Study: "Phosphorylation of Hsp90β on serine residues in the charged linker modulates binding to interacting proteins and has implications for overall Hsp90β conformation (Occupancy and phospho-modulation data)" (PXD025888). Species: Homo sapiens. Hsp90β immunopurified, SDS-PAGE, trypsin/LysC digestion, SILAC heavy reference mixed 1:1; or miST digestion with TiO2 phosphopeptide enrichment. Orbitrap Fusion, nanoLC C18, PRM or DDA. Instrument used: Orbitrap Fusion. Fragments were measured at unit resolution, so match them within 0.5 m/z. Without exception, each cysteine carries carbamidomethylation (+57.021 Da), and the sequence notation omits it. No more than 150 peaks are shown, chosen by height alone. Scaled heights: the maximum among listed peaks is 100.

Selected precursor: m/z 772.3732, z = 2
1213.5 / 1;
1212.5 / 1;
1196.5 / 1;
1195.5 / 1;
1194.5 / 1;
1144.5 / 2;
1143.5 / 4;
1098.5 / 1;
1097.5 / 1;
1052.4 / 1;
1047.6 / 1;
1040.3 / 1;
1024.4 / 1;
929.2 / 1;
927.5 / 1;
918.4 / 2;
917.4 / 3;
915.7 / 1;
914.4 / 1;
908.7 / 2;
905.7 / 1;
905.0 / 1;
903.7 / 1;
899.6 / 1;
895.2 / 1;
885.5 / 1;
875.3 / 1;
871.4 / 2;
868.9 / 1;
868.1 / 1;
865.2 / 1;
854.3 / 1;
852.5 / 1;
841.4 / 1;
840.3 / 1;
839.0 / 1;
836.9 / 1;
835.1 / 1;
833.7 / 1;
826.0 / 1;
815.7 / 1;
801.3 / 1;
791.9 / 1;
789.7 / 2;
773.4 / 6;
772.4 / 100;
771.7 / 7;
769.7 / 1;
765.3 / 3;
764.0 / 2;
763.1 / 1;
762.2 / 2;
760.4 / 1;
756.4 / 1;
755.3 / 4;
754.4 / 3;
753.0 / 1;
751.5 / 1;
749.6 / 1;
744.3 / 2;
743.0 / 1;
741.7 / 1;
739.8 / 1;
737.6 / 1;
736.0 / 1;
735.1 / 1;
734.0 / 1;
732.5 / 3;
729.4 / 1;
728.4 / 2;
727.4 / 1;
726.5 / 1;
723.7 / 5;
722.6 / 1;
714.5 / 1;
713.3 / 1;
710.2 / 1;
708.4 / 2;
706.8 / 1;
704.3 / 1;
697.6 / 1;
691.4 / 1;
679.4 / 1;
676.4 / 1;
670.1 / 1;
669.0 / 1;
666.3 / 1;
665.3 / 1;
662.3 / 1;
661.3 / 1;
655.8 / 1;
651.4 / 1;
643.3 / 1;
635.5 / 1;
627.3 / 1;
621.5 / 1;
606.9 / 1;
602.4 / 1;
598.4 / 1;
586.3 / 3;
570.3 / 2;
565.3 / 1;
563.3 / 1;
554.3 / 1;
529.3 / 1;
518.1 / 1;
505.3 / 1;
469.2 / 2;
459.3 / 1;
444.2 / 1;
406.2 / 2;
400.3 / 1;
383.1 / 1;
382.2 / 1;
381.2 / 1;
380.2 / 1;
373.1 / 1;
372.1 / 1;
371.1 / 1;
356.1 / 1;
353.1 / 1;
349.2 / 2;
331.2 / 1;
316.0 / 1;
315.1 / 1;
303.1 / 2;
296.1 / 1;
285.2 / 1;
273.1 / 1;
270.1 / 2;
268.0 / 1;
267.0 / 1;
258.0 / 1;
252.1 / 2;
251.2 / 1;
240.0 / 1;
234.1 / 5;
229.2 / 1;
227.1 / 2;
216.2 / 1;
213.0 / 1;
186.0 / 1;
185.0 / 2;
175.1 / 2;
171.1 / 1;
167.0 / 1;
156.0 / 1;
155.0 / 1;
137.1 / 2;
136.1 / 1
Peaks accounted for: y1 155.0, y2 252.1, y3 349.2, y4 406.2, y5 505.3, y7 691.4, y9 917.4, y11 1143.5, b2 234.1, b5 627.3, b11 1195.5, y1-H2O 137.1, y3-H2O 331.2, y12-H3PO4 1212.5, b2-H2O 216.2, b3-H3PO4 303.1, b3-H2O 383.1, b4-H3PO4 400.3, b5-H3PO4 529.3, b7-H3PO4 755.3, b11-H3PO4 1097.5, b12-H3PO4 1194.5, a3 373.1, p-H3PO4++ 723.7, b7-H3PO4 M+1 756.4, y9 M+1 918.4, b11-H3PO4 M+1 1098.5, y11 M+1 1144.5, b11 M+1 1196.5, y12-H3PO4 M+1 1213.5
Candidate: K(+8.01)PS(+79.97)PEPEGEVGPPK(+8.01) (0.99)
Molecular formula: C52[13C]12H103N12[15N]4O25P | Monoisotopic mass: 1542.7302 Da | Precursor mass error: +1.1 ppm | Protein match: Interferon regulatory factor 2-binding protein 2 (IRF2BP2, Q7Z5L9) | Residues whose order the peaks leave open: K1-P2, P4-E5, P6-E7, G8-E9